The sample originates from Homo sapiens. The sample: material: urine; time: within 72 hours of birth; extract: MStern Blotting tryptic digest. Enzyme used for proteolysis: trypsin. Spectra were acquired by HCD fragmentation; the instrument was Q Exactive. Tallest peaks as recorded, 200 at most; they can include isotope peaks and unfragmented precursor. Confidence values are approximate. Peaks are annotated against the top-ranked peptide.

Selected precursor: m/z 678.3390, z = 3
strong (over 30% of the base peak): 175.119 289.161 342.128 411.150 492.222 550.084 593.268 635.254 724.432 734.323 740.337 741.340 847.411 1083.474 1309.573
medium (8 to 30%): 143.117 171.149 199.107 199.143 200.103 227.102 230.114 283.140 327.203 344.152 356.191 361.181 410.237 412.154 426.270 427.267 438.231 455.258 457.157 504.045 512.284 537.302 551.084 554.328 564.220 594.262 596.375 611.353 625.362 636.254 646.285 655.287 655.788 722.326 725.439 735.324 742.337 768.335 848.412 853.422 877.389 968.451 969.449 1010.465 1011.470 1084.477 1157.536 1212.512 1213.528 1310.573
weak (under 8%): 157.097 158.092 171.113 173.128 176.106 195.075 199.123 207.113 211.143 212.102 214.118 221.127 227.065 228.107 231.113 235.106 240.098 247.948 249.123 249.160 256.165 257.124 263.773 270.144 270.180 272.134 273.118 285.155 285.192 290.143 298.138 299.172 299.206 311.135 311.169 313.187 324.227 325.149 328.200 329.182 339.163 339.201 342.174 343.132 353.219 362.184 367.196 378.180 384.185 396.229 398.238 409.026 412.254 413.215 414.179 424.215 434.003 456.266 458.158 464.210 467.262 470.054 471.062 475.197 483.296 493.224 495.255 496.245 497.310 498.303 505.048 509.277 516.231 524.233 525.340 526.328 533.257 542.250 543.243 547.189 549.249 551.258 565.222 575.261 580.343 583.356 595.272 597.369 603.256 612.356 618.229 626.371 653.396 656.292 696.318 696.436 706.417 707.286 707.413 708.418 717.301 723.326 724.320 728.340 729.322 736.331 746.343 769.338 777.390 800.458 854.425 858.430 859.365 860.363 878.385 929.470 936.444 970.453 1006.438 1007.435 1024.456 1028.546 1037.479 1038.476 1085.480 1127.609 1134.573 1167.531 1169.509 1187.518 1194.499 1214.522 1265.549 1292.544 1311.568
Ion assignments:
m/z 143.117: internal VA-CO
m/z 157.097: internal GV
m/z 158.092: y(1)-NH3
m/z 171.113: internal VA
m/z 171.149: a(2)
m/z 175.119: y(1)
m/z 199.107: internal PE-CO
m/z 199.143: b(2)
m/z 200.103: internal AQ
m/z 211.143: internal IP
m/z 214.118: internal GVG
m/z 221.127: internal FT-CO
m/z 227.102: internal PE
m/z 228.107: internal PE iso1
m/z 231.113: internal FT-H2O
m/z 249.123: internal FT
m/z 257.124: internal AQG
m/z 270.180: b(3)
m/z 272.134: y(2)-H2O
m/z 273.118: y(2)-NH3
m/z 285.155: internal QGV
m/z 290.143: y(2)
m/z 299.172: internal VAQ
m/z 327.203: internal GVGI
m/z 342.128: internal PED
m/z 342.174: internal QGVG
m/z 343.132: internal PED iso1
m/z 344.152: y(3)-NH3
m/z 356.191: internal VAQG
m/z 361.181: y(3)
m/z 362.184: y(3) iso1
m/z 398.238: b(4)
m/z 427.267: a(5)
m/z 438.231: b(5)-NH3
m/z 455.258: b(5)
m/z 457.157: internal PEDS(fo)
m/z 458.158: internal PEDS(fo) iso1
m/z 475.197: y(4)-NH3
m/z 492.222: y(4)
m/z 493.224: y(4) iso1
m/z 537.302: b(6)-NH3
m/z 554.328: b(6)
m/z 575.261: y(5)-H2O
m/z 583.356: a(7)
m/z 593.268: y(5)
m/z 611.353: b(7)
m/z 612.356: b(7) iso1
m/z 646.285: y(11)-H2O²⁺
m/z 655.287: y(11)²⁺
m/z 655.788: y(11)²⁺ iso1
m/z 656.292: y(11)²⁺ iso2
m/z 696.436: a(8)
m/z 706.417: b(8)-H2O
m/z 707.413: b(8)-NH3
m/z 708.418: b(8)-NH3 iso1
m/z 717.301: internal PEDS(fo)IF
m/z 722.326: y(6)-H2O
m/z 723.326: y(6)-H2O iso1
m/z 724.432: b(8)
m/z 725.439: b(8) iso1
m/z 740.337: y(6)
m/z 741.340: y(6) iso1
m/z 742.337: y(6) iso2
m/z 853.422: y(7)
m/z 854.425: y(7) iso1
m/z 968.451: y(8)
m/z 969.449: y(8) iso1
m/z 970.453: y(8) iso2
m/z 1083.474: y(9)
m/z 1084.477: y(9) iso1
m/z 1085.480: y(9) iso2
m/z 1194.499: y(10)-H2O
m/z 1212.512: y(10)
m/z 1292.544: y(11)-NH3
m/z 1309.573: y(11)
m/z 1310.573: y(11) iso1
m/z 1311.568: y(11) iso2
Sequence: VVAQGVGIPEDS(fo)IFTMADR
Confidence: 90%
Runners-up: none
Mods: formylation on S12
Formula: C88H141N23O30S
Precursor mass error: +0.8 ppm
Bond coverage: 17 of 18
Protein: Protein AMBP (AMBP, P02760)
Protein's organism: Homo sapiens